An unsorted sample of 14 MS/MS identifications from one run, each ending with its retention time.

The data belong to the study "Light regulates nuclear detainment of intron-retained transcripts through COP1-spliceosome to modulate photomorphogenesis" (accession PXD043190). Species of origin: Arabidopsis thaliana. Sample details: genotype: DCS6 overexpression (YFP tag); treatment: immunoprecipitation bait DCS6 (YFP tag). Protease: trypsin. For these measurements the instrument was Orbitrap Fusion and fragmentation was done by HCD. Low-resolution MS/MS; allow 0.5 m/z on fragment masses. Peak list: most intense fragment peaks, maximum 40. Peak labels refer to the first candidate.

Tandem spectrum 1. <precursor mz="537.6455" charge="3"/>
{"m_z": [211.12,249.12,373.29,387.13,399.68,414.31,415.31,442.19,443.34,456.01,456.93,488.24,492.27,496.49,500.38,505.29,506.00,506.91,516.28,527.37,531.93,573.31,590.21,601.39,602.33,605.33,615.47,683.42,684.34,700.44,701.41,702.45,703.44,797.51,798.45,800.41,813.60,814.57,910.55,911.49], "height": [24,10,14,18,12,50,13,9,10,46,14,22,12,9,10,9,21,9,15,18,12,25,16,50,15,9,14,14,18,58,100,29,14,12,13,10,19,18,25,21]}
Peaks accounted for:
mz,ion
373.29,y3 +VVR
601.39,y5 +LD
700.44,y6 +V
813.60,y7 +L
910.55,y8 +P
456.01,y8(2+)
387.13,b3 +RTE
516.28,b4 +E
573.31,b5 +G
701.41,b6 +K
798.45,b7 +P
399.68,b7(2+)
506.00,b9(2+) +LV
684.34,b6-17
488.24,y4 or a4
683.42,y6-17 or b6-18
531.93,precursor-18(3+)
602.33,y5 iso1
702.45,b6 iso1
Ranking: {"RTEEGKPLVLDVVR": "99%"}
tR = 43.1 min

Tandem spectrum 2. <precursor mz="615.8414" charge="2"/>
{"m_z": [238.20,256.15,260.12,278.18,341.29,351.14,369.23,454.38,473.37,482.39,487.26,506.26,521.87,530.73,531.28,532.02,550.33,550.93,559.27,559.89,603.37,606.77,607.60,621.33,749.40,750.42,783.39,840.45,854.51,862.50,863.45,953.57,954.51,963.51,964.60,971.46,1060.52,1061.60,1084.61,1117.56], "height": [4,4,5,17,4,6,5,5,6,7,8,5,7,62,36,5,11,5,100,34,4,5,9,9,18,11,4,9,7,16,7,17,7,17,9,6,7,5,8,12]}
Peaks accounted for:
mz,ion
278.18,y2 +MK
506.26,y4 +EV
621.33,y5 +D
749.40,y6 +K
862.50,y7 +L
963.51,y8 +T
1060.52,y9 +P
530.73,y9(2+)
1117.56,y10 +G
559.27,y10(2+)
369.23,b4
854.51,b8
953.57,b9 +V
1084.61,b10 +M
260.12,y2-18
603.37,y5-18
473.37,y8-18(2+)
521.87,y9-18(2+)
550.33,y10-18(2+)
351.14,b4-18
341.29,a4
454.38,a5
606.77,precursor-18(2+)
750.42,y6 iso1
863.45,y7 iso1
954.51,b9 iso1
964.60,y8 iso1
1061.60,y9 iso1
Ranking: {"IGPTLKDEVMK": "99%"}
tR = 39.8 min

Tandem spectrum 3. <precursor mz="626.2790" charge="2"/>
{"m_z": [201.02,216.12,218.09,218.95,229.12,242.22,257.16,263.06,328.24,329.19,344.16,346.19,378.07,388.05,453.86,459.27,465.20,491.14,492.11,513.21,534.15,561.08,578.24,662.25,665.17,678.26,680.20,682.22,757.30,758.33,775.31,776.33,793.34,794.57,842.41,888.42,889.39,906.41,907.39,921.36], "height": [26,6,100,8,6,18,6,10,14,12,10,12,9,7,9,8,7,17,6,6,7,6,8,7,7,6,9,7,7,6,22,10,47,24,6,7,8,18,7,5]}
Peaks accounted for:
mz,ion
218.09,y2 +AQ
346.19,y3 +Q
459.27,y4 +L
229.12,b2 +ID
344.16,b3 +D
491.14,b4 +M[+15.9949]
578.24,b5 +S
665.17,b6 +S
793.34,b7 +Q
906.41,b8 +L
328.24,y3-18
775.31,b7-18
888.42,b8-18
889.39,b8-17
201.02,y2-17 or a2
492.11,b4 iso1
907.39,b8 iso1
Ranking: {"IDDM[+15.9949]SSQLQAQ": "99%"}
tR = 32.6 min

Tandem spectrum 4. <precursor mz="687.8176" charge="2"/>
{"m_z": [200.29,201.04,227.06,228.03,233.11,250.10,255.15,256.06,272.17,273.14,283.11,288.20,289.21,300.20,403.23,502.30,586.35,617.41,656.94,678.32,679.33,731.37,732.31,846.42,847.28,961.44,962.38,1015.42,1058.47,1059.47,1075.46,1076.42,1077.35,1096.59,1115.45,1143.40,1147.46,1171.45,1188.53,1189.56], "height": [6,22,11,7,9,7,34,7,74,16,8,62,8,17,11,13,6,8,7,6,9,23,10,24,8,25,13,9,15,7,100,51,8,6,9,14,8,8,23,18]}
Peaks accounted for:
mz,ion
288.20,y2 +LR
403.23,y3 +D
502.30,y4 +V
617.41,y5 +D
731.37,y6 +N
846.42,y7 +D
961.44,y8 +D
1075.46,y9 +N
1188.53,y10 +L
300.20,b2 +WL
1058.47,y9-17
1171.45,y10-17
283.11,b2-17
272.17,a2
732.31,y6 iso1
847.28,y7 iso1
962.38,y8 iso1
1076.42,y9 iso1
1189.56,y10 iso1
Ranking: {"WLNDDNDVDLR": "99%"}
tR = 50.4 min

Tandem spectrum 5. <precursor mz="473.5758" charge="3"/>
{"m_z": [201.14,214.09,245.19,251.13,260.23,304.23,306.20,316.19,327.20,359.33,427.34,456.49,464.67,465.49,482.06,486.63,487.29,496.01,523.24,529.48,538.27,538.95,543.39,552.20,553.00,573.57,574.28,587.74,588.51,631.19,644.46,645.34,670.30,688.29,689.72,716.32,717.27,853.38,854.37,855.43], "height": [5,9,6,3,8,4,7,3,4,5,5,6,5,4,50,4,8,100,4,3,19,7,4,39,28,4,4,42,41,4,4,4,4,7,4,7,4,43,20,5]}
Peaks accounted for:
mz,ion
245.19,y2 +LL
716.32,b6
853.38,b7 +H
427.34,b7(2+)
496.01,b8(2+) +H
552.20,b9(2+) +L
587.74,b10(2+) +A
644.46,b11(2+) +L
717.27,b6 iso1
854.37,b7 iso1
Ranking: {"SDRNNEHHLALL": "99%"}
tR = 36.1 min

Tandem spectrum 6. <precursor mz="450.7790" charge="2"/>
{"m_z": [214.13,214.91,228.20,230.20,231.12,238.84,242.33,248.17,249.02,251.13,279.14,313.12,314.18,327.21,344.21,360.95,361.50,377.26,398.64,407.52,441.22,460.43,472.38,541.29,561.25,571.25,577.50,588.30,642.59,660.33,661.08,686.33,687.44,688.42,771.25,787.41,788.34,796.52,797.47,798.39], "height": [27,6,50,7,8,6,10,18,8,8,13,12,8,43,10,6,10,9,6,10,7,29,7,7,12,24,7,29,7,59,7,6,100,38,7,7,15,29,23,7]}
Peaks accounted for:
mz,ion
248.17,y2 +TK
361.50,y3 +I
460.43,y4 +V
588.30,y5 +Q
687.44,y6 +V
214.13,b2 +NV
313.12,b3 +V
441.22,b4 +Q
230.20,y2-18
231.12,y2-17 or y4(2+)
344.21,y3-17 or y6(2+)
688.42,y6 iso1
Ranking: {"NVVQVITK": "99%"}
tR = 37.5 min

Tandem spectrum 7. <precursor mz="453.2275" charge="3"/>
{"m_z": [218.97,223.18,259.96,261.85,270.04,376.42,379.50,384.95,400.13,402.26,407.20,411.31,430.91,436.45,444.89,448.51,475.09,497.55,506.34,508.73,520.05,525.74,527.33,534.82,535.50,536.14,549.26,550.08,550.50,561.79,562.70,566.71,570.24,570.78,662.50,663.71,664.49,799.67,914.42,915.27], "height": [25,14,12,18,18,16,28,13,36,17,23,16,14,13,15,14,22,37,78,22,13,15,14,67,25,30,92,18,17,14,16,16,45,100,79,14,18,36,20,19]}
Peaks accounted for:
mz,ion
402.26,y3 +NLR
549.26,y4 +F
662.50,y5 +L
799.67,y6 +H
400.13,y6(2+)
914.42,y7 +D
506.34,y8(2+) +P
534.82,y9(2+) +G
570.78,y10(2+) +A
218.97,b2 +SM
536.14,b10(2+)
550.08,y4 iso1
Ranking: {"SMAGPDHLFNLR": "99%"}
tR = 53.5 min

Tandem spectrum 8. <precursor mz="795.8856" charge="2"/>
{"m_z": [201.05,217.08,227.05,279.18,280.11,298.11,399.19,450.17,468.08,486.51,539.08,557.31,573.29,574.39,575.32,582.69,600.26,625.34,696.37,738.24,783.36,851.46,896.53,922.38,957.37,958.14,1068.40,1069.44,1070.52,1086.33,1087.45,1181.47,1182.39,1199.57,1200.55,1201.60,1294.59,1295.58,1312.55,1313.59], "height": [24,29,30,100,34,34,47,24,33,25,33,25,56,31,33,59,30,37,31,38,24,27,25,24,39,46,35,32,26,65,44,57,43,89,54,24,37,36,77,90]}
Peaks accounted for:
mz,ion
279.18,y2 +LF
201.05,b2 +EA
575.32,b6
957.37,b10
1086.33,b11 +E
1199.57,b12 +L
600.26,b12(2+)
1312.55,b13 +L
298.11,b3-18
399.19,b4-18
557.31,b6-18
1068.40,b11-18
1181.47,b12-18
1294.59,b13-18
1182.39,b12-18 iso1
1200.55,b12 iso1
1295.58,b13-18 iso1
Ranking: {"EADTSASTGHELLLF": "99%"}
tR = 68.0 min

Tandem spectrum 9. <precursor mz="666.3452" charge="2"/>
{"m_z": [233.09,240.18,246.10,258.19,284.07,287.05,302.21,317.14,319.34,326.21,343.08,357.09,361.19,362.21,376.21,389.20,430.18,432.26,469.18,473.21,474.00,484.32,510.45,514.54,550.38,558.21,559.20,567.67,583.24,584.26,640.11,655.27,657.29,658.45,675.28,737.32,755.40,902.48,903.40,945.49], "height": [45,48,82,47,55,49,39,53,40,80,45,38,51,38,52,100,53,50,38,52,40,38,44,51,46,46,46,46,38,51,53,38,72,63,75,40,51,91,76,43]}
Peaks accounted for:
mz,ion
246.10,y3 +GGL
317.14,y4 +A
902.48,y9
302.21,b3 +ATE
755.40,b7
284.07,b3-18
430.18,b4 or y5
657.29,precursor-18(2+)
Ranking: {"ATEQPLDFLAGGL": "99%"}
tR = 84.5 min

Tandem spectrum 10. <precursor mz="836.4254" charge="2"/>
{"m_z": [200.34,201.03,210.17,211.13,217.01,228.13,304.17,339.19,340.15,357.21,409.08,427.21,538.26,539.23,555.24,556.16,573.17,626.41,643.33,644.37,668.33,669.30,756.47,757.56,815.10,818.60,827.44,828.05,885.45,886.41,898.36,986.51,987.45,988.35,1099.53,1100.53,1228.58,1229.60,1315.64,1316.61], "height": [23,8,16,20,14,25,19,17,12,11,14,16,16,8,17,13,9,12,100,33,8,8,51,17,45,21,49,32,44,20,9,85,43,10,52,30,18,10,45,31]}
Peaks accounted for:
mz,ion
304.17,y2 +ER
643.33,y5 +PLE
756.47,y6 +L
885.45,y7 +E
986.51,y8 +T
1099.53,y9 +L
1228.58,y10 +E
1315.64,y11 +S
228.13,b2 +QV
357.21,b3 +E
573.17,b5 +SE
210.17,b2-18
211.13,b2-17
339.19,b3-18
427.21,b4-17
555.24,b5-18
668.33,b6-18
669.30,b6-17
898.36,b8-18
827.44,precursor-18(2+)
644.37,y5 iso1
757.56,y6 iso1
886.41,y7 iso1
987.45,y8 iso1
1100.53,y9 iso1
1229.60,y10 iso1
1316.61,y11 iso1
Ranking: {"QVESELTELPLEER": "99%"}
tR = 59.5 min

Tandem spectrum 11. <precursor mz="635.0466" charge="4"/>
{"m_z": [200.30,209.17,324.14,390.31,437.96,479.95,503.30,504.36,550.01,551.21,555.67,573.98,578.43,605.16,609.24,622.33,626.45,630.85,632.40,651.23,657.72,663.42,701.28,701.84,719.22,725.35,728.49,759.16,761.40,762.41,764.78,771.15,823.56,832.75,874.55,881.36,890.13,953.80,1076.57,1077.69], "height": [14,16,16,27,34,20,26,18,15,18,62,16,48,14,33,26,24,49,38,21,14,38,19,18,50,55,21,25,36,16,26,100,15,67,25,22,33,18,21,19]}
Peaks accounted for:
mz,ion
390.31,y3 +SRK
503.30,y4 +I
632.40,y5 +E
761.40,y6 +E
874.55,y7 +L
1076.57,y9 +SD
701.84,y12(2+) +SHT
759.16,y13(2+) +D
890.13,y15(2+) +DF
663.42,y17(3+) +AH
725.35,y19(3+) +AD
771.15,y20(3+) +H
551.21,b5
622.33,b6 +A
953.80,b17(2+)
437.96,b8(2+) or y7(2+)
555.67,y14(3+) or b15(3+)
823.56,b15-18(2+) or y14-18(2+)
832.75,y14(2+) or b15(2+)
630.85,precursor-18(4+)
762.41,y6 iso1
Ranking: {"NLHADAHDFDSHTSDLEEISRK": "99%"}
tR = 40.1 min

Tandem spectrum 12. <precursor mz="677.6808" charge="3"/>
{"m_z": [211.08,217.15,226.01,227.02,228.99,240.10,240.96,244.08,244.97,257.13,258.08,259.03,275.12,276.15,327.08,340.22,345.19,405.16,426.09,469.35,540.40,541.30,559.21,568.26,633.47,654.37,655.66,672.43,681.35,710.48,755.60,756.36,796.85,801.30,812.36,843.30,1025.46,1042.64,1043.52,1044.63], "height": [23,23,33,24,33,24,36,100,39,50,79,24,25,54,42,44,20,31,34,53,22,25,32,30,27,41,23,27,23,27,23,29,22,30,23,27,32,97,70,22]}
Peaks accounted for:
mz,ion
275.12,y2 +QQ
244.08,b2 +NE
345.19,b3 +T
559.21,b5 +VD
801.30,b7 +LE
1042.64,b9 +KI
756.36,b13(2+)
257.13,y2-18
327.08,b3-18
541.30,b5-18
796.85,b14-17(2+) or b14-18(2+)
1043.52,b9 iso1
Ranking: {"NETVDLEKIPIEEVFQQ": "99%"}
tR = 75.5 min

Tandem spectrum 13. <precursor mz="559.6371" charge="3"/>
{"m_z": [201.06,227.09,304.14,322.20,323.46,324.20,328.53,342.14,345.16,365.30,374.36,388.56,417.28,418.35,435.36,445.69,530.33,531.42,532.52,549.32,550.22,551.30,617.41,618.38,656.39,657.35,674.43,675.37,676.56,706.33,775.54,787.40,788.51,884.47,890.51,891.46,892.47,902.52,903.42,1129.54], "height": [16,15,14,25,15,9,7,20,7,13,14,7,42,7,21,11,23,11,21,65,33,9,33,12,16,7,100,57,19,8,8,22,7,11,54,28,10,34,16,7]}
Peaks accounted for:
mz,ion
304.14,y2 +ER
417.28,y3 +I
530.33,y4 +L
617.41,y5 +S
674.43,y6 +G
787.40,y7 +L
902.52,y8 +D
322.20,b3 +AIH
435.36,b4 +L
549.32,b5 +N
775.54,b7 +PE
388.56,b7(2+)
890.51,b8 +D
445.69,b8(2+)
656.39,y6-18
884.47,y8-18
1129.54,b11-18
418.35,y3 iso1
531.42,y4 iso1
618.38,y5 iso1
675.37,y6 iso1
788.51,y7 iso1
891.46,b8 iso1
903.42,y8 iso1
Ranking: {"AIHLNPEDLGSLIER": "99%"}
tR = 66.1 min

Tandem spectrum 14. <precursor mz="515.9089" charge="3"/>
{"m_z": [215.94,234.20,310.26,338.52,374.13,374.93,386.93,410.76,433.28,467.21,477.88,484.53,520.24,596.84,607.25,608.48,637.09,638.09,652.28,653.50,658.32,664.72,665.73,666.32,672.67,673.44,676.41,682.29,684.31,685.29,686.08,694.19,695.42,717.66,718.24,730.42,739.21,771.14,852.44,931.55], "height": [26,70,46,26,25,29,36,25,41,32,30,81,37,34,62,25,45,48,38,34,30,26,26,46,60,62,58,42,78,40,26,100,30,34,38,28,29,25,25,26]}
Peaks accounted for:
mz,ion
234.20,y2 +SK
433.28,y4 +AQ
520.24,y5 +S
607.25,y6 +S
694.19,y7 +S
673.44,y14(2+)
684.31,b7
852.44,b9 +PA
374.13,y8-18(2+)
664.72,y14-17(2+) or y14-18(2+)
685.29,b7 iso1
Ranking: {"SIDGHSSPASSSAQSK": "99%"}
tR = 19.7 min